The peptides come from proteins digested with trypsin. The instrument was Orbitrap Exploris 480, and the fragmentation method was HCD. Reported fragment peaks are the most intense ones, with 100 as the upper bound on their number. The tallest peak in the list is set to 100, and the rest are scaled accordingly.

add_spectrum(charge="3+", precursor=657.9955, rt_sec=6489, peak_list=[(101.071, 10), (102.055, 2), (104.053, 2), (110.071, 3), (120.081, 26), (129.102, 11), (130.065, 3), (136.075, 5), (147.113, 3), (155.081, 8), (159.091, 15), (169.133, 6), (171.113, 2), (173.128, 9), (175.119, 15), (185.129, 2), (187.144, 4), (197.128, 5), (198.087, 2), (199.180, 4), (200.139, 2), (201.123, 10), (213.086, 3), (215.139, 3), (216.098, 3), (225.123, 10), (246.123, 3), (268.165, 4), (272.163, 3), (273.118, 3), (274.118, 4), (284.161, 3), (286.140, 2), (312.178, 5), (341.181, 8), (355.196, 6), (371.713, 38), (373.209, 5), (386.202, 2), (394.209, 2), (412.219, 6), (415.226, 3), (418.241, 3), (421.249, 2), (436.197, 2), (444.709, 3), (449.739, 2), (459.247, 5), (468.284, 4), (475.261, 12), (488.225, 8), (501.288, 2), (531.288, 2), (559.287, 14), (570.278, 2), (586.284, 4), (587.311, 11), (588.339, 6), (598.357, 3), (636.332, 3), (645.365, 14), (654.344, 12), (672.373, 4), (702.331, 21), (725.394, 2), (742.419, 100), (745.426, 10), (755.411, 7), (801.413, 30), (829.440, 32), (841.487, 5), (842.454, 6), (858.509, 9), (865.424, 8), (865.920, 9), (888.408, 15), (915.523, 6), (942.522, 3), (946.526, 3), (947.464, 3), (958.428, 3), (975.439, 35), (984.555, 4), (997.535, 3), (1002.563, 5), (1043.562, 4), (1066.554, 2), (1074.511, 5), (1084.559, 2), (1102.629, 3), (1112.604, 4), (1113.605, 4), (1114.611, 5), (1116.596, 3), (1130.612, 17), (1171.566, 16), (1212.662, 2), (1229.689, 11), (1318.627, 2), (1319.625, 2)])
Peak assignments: 175.12 is y1+ +R; 312.18 is y2+ +H; 459.25 is y3+ +F; 587.31 is y4+ +Q; 702.33 is y5+ +D; 888.41 is y6+ +W; 444.71 is y6++; 975.44 is y7+ +S; 488.23 is y7++; 1074.51 is y8+ +V; 1171.57 is y9+ +P; 586.28 is y9++; 1318.63 is y10+ +F; 865.42 is y14++; 654.34 is b6+; 801.41 is b7+ +F; 449.74 is b8++ +P; 997.54 is b9+ +V; 1084.56 is b10+ +S; 570.28 is y4-NH3+; 436.20 is y6-NH3++; 225.12 is b2-H2O+; 636.33 is b6-H2O+; 1066.55 is b10-H2O+; 102.06 is a1+; 215.14 is a2+; 284.16 is internal PVS; 341.18 is internal PDK; 412.22 is internal PDKA; 559.29 is internal PDKAF; 101.07 is imm Q; 110.07 is imm H; 120.08 is imm F; 159.09 is imm W; 865.92 is y14++ M+1; 1319.63 is y10+ M+1
ID: (+42.01)-SLPDKAFPVSWDQFHR, 99%
Modifications: acetylation on the N-terminus
Monoisotopic mass: 1970.9639 Da
Explained intensity: 41%
Cleavages seen: 11 of 15
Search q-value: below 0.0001
Measured neutral mass: 1970.965 Da
Stretches of unproven order: S1-L2, P3-A6
Further peaks fit a co-eluting peptide: KLLDQFLGSQVPGLGGSVR [z=3] - 418.24 is y4+; 475.26 is y5+; 598.36 is b5+; 645.37 is y7+; 742.42 is y8+; 745.43 is b6+; 841.49 is y9+; 858.51 is b7+; 915.52 is b8+; 1002.56 is b9+; 1113.61 is y12+; 1130.61 is b10+; 1229.69 is b11+